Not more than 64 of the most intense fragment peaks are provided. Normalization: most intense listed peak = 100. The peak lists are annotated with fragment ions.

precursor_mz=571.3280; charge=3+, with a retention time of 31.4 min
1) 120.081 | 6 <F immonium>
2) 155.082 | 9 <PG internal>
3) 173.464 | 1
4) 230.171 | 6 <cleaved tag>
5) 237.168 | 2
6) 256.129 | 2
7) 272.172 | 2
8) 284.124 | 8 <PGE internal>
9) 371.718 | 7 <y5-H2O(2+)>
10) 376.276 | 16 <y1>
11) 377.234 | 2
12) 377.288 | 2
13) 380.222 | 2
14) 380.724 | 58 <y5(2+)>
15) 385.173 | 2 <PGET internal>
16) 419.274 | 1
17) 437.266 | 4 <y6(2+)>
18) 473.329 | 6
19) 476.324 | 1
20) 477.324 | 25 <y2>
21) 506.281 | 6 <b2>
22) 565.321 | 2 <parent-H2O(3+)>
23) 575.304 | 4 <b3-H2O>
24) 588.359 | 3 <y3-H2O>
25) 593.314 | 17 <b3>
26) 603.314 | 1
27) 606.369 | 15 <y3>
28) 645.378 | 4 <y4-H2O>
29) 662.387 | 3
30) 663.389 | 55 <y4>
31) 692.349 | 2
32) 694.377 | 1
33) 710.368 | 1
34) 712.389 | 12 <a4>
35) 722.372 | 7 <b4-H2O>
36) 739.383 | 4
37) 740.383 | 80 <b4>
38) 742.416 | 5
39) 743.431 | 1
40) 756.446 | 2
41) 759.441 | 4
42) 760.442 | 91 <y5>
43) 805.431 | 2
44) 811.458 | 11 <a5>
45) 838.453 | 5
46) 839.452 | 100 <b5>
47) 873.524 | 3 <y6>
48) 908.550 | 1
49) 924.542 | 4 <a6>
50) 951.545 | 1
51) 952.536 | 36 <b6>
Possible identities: {"[+229.1629]-FESFVLPGETK[+229.1629]": "very high, 99%"}
Modifications: a TMT 6/10/11-plex tag on the N-terminus and a TMT 6/10/11-plex tag on K11
Chemical formula: C75[13C]8H128N14[15N]2O22
Precursor error: +1.4 ppm
Bond coverage: 9 of 10
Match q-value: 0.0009
Source protein: Uncharacterized protein (CHLRE_09g405050v5, A0A2K3DCJ3)
Measured neutral mass: 1710.962 Da
Residues whose order the peaks leave open: F1-E2

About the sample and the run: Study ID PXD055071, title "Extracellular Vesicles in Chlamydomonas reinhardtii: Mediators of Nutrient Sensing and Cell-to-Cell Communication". Sample origin: Chlamydomonas reinhardtii. Recorded for this sample: material: extracellular vesicles from culture medium. The proteins had been digested by trypsin. The instrument was Orbitrap Fusion, and the fragmentation method was HCD.